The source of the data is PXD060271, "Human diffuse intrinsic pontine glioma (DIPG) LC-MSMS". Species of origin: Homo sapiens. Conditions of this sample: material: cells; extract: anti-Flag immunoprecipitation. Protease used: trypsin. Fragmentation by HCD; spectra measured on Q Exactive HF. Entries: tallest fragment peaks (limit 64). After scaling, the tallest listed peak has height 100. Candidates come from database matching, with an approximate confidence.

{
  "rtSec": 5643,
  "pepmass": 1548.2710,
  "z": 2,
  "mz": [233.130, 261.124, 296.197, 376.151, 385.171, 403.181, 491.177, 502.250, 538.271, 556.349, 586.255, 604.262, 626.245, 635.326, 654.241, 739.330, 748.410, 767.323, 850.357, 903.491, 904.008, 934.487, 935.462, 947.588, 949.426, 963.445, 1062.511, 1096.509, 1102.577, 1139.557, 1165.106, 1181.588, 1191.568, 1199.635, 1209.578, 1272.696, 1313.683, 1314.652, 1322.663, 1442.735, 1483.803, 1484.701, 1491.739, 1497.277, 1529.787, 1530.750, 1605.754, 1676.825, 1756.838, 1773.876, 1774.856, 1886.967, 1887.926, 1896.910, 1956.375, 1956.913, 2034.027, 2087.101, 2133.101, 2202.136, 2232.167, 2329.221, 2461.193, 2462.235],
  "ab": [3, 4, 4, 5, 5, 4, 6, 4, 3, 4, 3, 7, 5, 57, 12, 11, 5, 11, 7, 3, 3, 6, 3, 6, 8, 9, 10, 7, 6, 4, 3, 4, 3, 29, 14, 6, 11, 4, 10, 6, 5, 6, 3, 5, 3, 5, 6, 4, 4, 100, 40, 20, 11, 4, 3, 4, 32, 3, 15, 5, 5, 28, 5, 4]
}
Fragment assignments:
int PY-CO	233.13
int PY	261.12
int PVV	296.20
int PYD	376.15
int PYDD	491.18
y4	538.27
int PVVFL	556.35
b5-H2O	586.26
b5	604.26
y5	635.33
int PYDDY	654.24
a6	739.33
y6	748.41
b6	767.32
y7	934.49
y16-NH3^2	935.46
b8	963.45
b9	1062.51
y9	1102.58
y20^2	1165.11
a10	1181.59
b10-H2O	1191.57
y10	1199.64
b10	1209.58
y11	1313.68
b11	1322.66
y12	1442.74
y25^2	1491.74
y13	1605.75
y14	1676.83
y15-NH3	1756.84
y15	1773.88
y16	1886.97
b16	1896.91
y17	2034.03
y18	2133.10
y19	2232.17
y20	2329.22
b21	2461.19
Peptide: IPYDDYPVVFLPAYENPPAWIPPHER
Estimated confidence: confident, 99%
Competing matches: none
Molecular formula: C150H207N33O39 | Precursor mass error: +1.5 ppm | Matched intensity: 75% | Bond coverage: 18 of 25 | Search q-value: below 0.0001 | Protein: PDZ domain-containing protein 11 (PDZD11, Q5EBL8) | Residues: 5-30 | Stretches of unproven order: P2-D5, P18-A19, P23-R26